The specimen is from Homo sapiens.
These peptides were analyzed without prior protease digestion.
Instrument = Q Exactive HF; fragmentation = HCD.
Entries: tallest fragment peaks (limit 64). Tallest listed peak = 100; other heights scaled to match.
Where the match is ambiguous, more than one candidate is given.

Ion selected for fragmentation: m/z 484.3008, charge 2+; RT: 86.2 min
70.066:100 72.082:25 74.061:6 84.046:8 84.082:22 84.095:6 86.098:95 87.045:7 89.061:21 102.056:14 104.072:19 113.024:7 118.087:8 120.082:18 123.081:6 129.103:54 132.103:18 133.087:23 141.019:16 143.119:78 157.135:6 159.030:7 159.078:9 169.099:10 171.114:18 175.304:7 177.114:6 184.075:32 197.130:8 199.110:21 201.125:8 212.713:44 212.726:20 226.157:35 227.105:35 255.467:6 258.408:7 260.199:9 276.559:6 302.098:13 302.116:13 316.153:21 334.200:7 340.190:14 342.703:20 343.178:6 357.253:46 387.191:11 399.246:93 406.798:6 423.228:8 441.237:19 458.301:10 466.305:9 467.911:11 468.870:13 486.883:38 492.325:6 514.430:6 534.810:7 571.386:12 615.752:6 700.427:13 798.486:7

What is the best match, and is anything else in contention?
GLPEITPKL
Est. probability: 0.98

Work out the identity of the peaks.
132.103 = y1 | 260.199 = y2 | 357.253 = y3 | 458.301 = y4 | 571.386 = y5 | 700.427 = y6 | 399.246 = y7^2 | 171.114 = b2 | 143.119 = a2 | 340.190 = int LPE | 441.237 = int PEIT | 70.066 = imm P | 74.061 = imm T | 84.046 = imm E-H2O | 84.082 = imm K-NH3 | 86.098 = imm L/I | 102.056 = imm E

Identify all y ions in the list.
y1, y2, y3, y4, y5, y6 and y7.

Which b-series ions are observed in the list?
b2.

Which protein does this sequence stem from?
Nuclear receptor coactivator 2 (NCOA2, Q15596), residues 758 to 766.